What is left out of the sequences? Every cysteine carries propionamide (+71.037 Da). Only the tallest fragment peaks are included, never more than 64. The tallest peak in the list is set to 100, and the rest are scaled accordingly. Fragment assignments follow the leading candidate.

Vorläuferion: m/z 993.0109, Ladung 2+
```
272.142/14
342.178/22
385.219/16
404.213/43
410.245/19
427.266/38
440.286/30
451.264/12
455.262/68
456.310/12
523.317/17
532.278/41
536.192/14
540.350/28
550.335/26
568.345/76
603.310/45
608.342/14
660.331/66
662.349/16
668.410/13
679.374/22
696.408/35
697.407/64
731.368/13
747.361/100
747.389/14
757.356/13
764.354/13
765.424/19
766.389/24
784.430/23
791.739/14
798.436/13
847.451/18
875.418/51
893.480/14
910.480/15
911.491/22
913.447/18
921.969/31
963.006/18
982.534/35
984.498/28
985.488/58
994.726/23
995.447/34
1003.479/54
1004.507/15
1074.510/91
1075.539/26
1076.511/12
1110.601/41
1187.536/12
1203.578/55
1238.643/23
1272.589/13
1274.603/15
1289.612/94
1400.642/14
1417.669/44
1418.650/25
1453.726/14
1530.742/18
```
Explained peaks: b4 (342.178), y3 (404.213), a5 (427.266), b5 (455.262), y4 (532.278), a6 (540.350), b6-H2O (550.335), b6 (568.345), y5 (603.310), y6 (660.331), a7 (668.410), b7-NH3 (679.374), b7 (696.408), y7 (747.361), y14-NH3^2+ (757.356), b8-H2O (765.424), y8 (875.418), b9-H2O (893.480), b9 (911.491), y17-NH3^2+ (913.447), y17^2+ (921.969), b10 (982.534), precursor-NH3^2+ (984.498), y9-H2O (985.488), y9 (1003.479), y10 (1074.510), b11 (1110.601), b12 (1238.643), y12-NH3 (1272.589), y12 (1289.612), y13-NH3 (1400.642), y13 (1417.669), b15 (1453.726), y14 (1530.742)
Suggested sequence: AAAQLLQSQAQQSGAQQT(fo)K (85%)
Monoisotopic mass: 1983.9974 Da
Precursor mass error: +5.0 ppm
Matched intensity: 68%
Protein match: Septin-11 (SEPTIN11, Q9NVA2)
Protein positions: 400-418
Species: Homo sapiens
Precursor neutral mass: 1984.007 Da

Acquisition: Species of origin: Homo sapiens. Sample conditions: material: cerebral cortex; clinical group: Alzheimer disease; extract: sarkosyl-insoluble fraction. Digestion enzyme: trypsin. Source instrument: timsTOF Pro.